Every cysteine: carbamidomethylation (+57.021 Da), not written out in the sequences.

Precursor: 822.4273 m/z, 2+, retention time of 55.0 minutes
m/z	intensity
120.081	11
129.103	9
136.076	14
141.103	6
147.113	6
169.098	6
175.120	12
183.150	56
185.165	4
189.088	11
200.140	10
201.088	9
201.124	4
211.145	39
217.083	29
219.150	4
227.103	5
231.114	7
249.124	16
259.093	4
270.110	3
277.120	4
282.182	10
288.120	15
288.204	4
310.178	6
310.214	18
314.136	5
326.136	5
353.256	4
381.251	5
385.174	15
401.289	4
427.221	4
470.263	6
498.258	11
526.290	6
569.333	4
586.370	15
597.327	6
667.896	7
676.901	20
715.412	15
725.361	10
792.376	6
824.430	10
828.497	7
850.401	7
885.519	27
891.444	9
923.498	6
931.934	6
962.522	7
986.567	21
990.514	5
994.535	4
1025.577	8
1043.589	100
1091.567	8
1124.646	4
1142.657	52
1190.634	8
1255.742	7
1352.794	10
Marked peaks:
147.11	y1 +K
792.38	y8
891.44	y9 +V
990.51	y10 +V
1190.63	y12 +SL
129.10	y1-H2O
200.14	a2
Candidate: NLPESLVVTSVDDAGK
Match confidence: good, 90%
Calculated monoisotopic mass: 1642.8414 Da
Mass error: -0.8 ppm
Intensity explained: 7%
Cleavages seen: 5 of 15
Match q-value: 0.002
Order not shown by the fragments: N1-E4, S5-L6, T9-G15

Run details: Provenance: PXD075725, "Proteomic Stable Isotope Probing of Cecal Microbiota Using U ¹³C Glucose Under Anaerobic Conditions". Sample details: organism: mouse cecal microbiota; treatment: 100% U-13C glucose labelling; medium: deoxygenated M9 medium with 0.3 g/L sodium thioglycolate; setting: anaerobic incubation. Enzymatic digestion was performed using trypsin. Instrument = Orbitrap Fusion Lumos; fragmentation = HCD.